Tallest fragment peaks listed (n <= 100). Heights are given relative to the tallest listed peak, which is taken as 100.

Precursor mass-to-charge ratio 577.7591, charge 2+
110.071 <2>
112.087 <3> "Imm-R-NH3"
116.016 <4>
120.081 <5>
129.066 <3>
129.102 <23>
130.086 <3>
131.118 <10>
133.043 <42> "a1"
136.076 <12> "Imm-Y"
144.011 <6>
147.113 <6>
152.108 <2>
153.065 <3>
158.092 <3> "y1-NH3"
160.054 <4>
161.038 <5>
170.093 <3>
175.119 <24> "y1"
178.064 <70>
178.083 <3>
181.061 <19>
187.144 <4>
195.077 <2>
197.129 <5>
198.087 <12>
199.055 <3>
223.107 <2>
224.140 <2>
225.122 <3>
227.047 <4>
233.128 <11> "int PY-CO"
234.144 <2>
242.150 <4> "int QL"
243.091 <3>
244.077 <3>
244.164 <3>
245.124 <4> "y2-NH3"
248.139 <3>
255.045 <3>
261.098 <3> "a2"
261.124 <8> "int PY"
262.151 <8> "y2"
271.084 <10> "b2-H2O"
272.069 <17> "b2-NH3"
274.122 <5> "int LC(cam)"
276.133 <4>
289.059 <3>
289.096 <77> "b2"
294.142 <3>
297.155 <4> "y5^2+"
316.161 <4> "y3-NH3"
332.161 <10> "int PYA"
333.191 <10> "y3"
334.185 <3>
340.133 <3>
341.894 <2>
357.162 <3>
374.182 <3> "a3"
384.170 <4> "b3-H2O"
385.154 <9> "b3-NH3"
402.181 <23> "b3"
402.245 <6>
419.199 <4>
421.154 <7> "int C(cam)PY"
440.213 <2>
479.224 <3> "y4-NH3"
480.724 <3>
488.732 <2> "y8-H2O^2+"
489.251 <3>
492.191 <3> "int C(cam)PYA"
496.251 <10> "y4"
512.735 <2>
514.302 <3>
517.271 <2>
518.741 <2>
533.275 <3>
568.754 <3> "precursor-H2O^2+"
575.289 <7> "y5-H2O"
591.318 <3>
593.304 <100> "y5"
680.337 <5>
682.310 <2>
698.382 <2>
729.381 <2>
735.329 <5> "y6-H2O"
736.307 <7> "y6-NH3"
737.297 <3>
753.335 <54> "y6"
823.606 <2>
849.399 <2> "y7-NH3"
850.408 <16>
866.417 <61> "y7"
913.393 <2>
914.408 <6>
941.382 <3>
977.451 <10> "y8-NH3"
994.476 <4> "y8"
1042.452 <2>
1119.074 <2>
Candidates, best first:
1. C(cam)QLC(cam)PYASR, 99%
Modified residues: carbamidomethylation on C1 and carbamidomethylation on C4
Observed mass: 1153.504 Da

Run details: These are HCD spectra. The peptides are synthetic standards.